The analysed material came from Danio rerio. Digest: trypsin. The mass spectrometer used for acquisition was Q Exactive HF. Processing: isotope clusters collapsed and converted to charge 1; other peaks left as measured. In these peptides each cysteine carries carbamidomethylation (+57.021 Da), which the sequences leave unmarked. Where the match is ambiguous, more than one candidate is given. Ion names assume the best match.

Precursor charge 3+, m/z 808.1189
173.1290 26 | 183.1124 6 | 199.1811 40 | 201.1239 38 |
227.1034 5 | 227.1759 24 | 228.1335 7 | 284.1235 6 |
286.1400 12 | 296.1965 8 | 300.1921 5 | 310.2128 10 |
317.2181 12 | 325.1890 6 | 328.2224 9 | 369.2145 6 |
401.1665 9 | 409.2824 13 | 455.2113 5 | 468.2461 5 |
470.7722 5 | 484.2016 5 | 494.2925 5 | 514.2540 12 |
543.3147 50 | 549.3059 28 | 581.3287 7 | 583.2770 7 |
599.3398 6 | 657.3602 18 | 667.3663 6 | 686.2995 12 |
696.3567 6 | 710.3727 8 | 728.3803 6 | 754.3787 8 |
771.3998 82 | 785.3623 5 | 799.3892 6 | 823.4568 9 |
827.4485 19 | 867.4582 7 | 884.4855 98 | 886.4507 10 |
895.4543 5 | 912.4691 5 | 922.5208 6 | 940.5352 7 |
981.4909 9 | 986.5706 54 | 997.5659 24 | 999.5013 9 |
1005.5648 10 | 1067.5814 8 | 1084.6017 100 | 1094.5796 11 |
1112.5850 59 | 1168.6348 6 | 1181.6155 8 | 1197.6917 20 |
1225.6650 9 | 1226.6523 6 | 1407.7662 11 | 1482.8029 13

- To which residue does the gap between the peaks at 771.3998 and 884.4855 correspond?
  Subtraction gives 113.0857, which matches the residue mass of leucine or isoleucine (L/I) (113.0841).

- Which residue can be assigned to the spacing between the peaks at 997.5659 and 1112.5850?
  The two peaks differ by 115.0191; this matches aspartate (D), residue mass 115.0269.

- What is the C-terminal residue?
  K, lysine.

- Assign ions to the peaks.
  317.22  y3 +GIK
543.31  y5 +PE
657.36  y6 +N
771.40  y7 +N
884.49  y8 +L
1084.60  y10 +SI
1197.69  y11 +L
1482.80  y14 +GDI
227.18  b2 +II
328.22  b3 +T
599.34  b6 +VN(deam)G
728.38  b7 +E
827.45  b8 +V
940.54  b9 +L
997.57  b10 +G
1112.59  b11 +D
1225.67  b12 +I
300.19  y3-NH3
754.38  y7-NH3
867.46  y8-NH3
1067.58  y10-NH3
310.21  b3-H2O
409.28  b4-H2O
581.33  b6-H2O
710.37  b7-H2O
922.52  b9-H2O
1094.58  b11-H2O
1407.77  b14-H2O
199.18  a2
173.13  int TV-CO
183.11  int TV-H2O
201.12  int TV
227.10  int PE
228.13  int LN
284.12  int PEG
286.14  int GEV
401.17  int VN(deam)GE

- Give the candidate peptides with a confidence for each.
  IITVN(deam)GEVLGDILSILNNPEGIK
Chance of being right: 95%

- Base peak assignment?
  m/z 1084.6017 corresponds to y10, i.e. the last 10 residues (SILNNPEGIK), charge 1+.

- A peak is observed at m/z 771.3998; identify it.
  m/z: 771.3998 | Ion: y7 | Description: the last 7 residues (NNPEGIK), charge 1+

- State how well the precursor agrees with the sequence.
  Calculated m/z 808.1195 implies an error of -0.7 ppm.

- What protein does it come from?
  Complement C5 (c5, E7FCV2), residues 988 to 1010.